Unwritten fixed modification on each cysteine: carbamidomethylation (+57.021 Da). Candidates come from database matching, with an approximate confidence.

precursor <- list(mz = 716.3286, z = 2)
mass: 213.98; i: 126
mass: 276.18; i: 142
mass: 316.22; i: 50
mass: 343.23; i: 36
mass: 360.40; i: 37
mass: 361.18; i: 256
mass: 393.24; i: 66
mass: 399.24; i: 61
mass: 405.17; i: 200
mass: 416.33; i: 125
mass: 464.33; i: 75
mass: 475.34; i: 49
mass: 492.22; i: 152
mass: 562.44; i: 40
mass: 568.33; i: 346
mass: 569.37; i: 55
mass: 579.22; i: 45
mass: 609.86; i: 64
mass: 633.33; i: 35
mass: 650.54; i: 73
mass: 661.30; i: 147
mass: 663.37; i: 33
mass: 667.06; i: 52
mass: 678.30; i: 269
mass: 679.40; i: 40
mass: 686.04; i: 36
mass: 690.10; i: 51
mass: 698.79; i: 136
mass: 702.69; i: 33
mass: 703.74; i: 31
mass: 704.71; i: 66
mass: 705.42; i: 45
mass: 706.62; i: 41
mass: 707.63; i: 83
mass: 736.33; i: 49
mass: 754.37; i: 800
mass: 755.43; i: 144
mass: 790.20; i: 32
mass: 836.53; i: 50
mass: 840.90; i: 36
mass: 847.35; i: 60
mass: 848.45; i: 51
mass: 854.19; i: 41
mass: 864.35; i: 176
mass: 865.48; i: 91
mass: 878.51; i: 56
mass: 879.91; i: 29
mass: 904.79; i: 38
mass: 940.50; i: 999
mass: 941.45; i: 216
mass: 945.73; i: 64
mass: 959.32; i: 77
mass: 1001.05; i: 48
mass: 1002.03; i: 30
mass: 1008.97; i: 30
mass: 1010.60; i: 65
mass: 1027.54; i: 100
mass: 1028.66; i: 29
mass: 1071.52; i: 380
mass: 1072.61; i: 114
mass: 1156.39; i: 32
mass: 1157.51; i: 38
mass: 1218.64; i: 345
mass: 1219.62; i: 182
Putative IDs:
1. VNFMWWYETR	secure
Modifications: none; Cleavages seen: 7 of 9; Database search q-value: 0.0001; Order not fixed by the main ion series: V1-N2, T9-R10
Fragment annotation: y6 940.50; y5 754.37; y7 1071.52; y4 568.33; y8 1218.64; b5 678.30; b3 361.18; y6 M+1 941.45; y3 405.17; y8 M+1 1219.62; b6 864.35; b4 492.22; b5-NH3 661.30; y5 M+1 755.43; y2 276.18; b2 213.98; y7 M+1 1072.61; b7 1027.54; b6 M+1 865.48; precursor-H2O²⁺ 707.63; a4 464.33; y8²⁺ 609.86; b6-NH3 847.35; y4 M+1 569.37; b4-NH3 475.34; y5-H2O 736.33; b5 M+1 679.40; b3-H2O 343.23; b8 1156.39; b7 M+1 1028.66

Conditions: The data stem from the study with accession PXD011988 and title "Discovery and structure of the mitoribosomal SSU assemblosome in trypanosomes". The sample comes from Trypanosoma brucei brucei TREU927. Sample details: strain: TREU927; material: affinity-purified mitoribosomal small subunit assembly intermediate. Proteins were proteolysed with trypsin. Analysis was carried out on LTQ Orbitrap Elite. Expect fragment mass errors of up to 0.5 m/z.